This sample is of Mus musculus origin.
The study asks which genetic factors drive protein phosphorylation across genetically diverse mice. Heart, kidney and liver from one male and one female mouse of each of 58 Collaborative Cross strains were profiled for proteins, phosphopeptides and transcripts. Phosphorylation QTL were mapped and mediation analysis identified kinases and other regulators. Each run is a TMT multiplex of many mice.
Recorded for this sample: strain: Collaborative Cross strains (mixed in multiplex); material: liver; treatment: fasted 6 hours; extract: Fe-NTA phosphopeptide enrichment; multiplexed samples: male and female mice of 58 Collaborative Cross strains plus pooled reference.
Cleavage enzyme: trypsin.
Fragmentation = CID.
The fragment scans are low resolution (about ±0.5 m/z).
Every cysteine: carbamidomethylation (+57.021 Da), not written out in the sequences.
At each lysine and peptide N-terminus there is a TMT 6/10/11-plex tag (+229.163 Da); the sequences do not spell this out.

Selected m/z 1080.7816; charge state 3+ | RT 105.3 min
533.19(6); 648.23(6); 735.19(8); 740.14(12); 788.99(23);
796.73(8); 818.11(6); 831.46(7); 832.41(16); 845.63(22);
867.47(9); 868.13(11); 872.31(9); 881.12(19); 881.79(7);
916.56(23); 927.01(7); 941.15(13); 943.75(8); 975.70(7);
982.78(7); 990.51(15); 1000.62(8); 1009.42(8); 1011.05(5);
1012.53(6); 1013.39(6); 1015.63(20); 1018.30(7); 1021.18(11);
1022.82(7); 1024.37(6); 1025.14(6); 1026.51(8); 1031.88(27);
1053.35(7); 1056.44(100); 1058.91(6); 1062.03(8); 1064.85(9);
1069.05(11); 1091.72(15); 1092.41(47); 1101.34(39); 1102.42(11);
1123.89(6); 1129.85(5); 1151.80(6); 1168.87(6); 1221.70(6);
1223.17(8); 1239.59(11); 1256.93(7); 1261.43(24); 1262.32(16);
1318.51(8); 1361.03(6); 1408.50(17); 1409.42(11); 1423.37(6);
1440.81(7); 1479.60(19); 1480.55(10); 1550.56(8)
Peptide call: ATDS[Phospho]HS[Phospho]DSEEELAAFCPQLDDSTVAR (20%); or ATDSHS[Phospho]DS[Phospho]EEELAAFCPQLDDSTVAR (20%); or ATDS[Phospho]HSDS[Phospho]EEELAAFCPQLDDSTVAR (20%); or AT[Phospho]DSHS[Phospho]DSEEELAAFCPQLDDSTVAR (10%)
Too few site-determining ions to place the modification firmly.
Observed mass: 3239.323 Da
Assigned peaks for the first candidate: y5 (533.19), y6 (648.23), y10 (1101.34), y11 (1261.43), y12 (1408.50), y13 (1479.60), y14 (1550.56), b12++ (845.63), b13++ (881.12), b14++ (916.56), b15++ (990.51), b19++ (1239.59), b8-H3PO4 (1092.41), b12-H3PO4++ (796.73), b13-H2O++ (872.31), b14-H3PO4++ (868.13), b16-H3PO4++ (1021.18), y13++ or b11-H3PO4++ (740.14), y15++ or b13-H3PO4++ (832.41), b15-H3PO4++ or y24-H2O+++ (941.15), y10 isotope (1102.42), y11 isotope (1262.32), y12 isotope (1409.42), y13 isotope (1480.55)